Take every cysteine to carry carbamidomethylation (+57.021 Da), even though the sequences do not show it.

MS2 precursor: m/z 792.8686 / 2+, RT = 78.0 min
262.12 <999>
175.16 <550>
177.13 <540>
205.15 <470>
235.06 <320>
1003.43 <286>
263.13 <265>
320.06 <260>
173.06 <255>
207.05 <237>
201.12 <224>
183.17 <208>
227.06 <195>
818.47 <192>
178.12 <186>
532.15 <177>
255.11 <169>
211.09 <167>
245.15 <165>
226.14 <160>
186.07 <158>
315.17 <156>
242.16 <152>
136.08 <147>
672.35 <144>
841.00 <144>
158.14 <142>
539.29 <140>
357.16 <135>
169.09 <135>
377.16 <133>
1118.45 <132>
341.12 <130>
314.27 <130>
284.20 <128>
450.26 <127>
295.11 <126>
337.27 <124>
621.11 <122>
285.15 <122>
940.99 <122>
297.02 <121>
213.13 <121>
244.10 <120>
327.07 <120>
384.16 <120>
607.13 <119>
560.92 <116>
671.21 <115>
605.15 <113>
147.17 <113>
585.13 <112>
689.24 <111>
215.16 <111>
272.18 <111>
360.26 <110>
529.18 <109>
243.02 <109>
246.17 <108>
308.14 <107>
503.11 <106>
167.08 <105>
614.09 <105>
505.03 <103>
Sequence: GFDFDGQEALKDSR (prob. 0.99)
Mods: none
Chemical formula: C68H101N19O25
Intensity explained: 35%
Cleavages seen: 8 of 13
Protein match: Molybdopterin-synthase adenylyltransferase (moeB, P12282)
Taxon: Escherichia coli
Measured neutral mass: 1583.723 Da
Order not fixed by the main ion series: G1-F2, G6-Q7, E8-K11
Fragment ions: [(175.16, "y1"), (177.13, "a2"), (205.15, "b2"), (244.10, "y2-H2O"), (245.15, "y2-NH3"), (262.12, "y2"), (320.06, "b3"), (377.16, "y3"), (672.35, "y6-NH3"), (818.47, "y7"), (1003.43, "y9"), (1118.45, "y10")]

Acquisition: Sample species: Escherichia coli. Digestion enzyme: trypsin. Instrument for these spectra: Orbitrap Fusion Lumos. Fragment m/z values are accurate only to about 0.5.